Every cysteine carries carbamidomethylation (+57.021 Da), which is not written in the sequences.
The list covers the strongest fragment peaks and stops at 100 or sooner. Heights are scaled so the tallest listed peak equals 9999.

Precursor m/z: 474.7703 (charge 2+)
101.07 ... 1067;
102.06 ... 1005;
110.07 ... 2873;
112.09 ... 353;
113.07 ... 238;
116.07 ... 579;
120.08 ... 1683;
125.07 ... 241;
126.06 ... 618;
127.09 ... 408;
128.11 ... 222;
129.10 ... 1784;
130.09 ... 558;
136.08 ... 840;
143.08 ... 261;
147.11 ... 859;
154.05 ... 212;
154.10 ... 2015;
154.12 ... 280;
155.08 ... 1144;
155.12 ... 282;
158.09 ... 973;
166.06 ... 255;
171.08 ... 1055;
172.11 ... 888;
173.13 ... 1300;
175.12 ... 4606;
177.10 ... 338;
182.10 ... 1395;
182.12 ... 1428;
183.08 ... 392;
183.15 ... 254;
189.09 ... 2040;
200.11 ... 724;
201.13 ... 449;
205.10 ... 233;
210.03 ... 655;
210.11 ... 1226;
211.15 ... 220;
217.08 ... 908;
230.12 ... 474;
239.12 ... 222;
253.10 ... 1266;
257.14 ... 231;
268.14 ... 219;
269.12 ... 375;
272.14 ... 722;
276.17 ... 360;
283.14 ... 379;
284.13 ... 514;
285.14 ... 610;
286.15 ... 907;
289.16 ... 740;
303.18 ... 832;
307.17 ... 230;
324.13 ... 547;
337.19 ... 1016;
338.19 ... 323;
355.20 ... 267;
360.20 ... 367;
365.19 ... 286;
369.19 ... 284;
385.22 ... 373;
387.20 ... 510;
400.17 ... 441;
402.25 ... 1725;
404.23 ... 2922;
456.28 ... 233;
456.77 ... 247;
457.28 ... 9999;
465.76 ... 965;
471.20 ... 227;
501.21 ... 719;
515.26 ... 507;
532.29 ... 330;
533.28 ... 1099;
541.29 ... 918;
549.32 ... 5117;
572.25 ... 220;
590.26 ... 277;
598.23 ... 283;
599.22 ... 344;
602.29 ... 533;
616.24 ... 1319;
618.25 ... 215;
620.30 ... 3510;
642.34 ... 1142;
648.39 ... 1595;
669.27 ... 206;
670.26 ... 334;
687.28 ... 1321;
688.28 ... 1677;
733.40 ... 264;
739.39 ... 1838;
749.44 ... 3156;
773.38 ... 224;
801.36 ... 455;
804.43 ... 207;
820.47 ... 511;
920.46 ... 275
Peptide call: QATVFLNR (0.99)
PTMs: none | Molecular formula: C42H69N13O12 | Calculated mass: 947.5189 Da | Precursor error: +7.6 ppm | Matched intensity: 30% | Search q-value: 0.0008 | From protein: Small ribosomal subunit protein uS17 (S11, Q66SW3) | Position in protein: 12-19 | Residues whose order the peaks leave open: none
Peaks accounted for:
175.12,y1 +R
289.16,y2 +N
402.25,y3 +L
549.32,y4 +F
648.39,y5 +V
749.44,y6 +T
820.47,y7 +A
200.11,b2 +QA
158.09,y1-NH3
272.14,y2-NH3
385.22,y3-NH3
532.29,y4-NH3
182.10,b2-H2O
183.08,b2-NH3
283.14,b3-H2O
284.13,b3-NH3
101.07,a1
172.11,a2
465.76,prec-H2O++
112.09,immonium R-NH3
120.08,immonium F

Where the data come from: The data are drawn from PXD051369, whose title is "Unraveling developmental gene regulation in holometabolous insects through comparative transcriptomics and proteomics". The sample comes from Bombyx mori. The sample: material: whole animal; time: egg, freshly laid (white); stage: egg. The protein sample was treated with trypsin for digestion. Fragmentation by HCD; spectra measured on Orbitrap Exploris 480.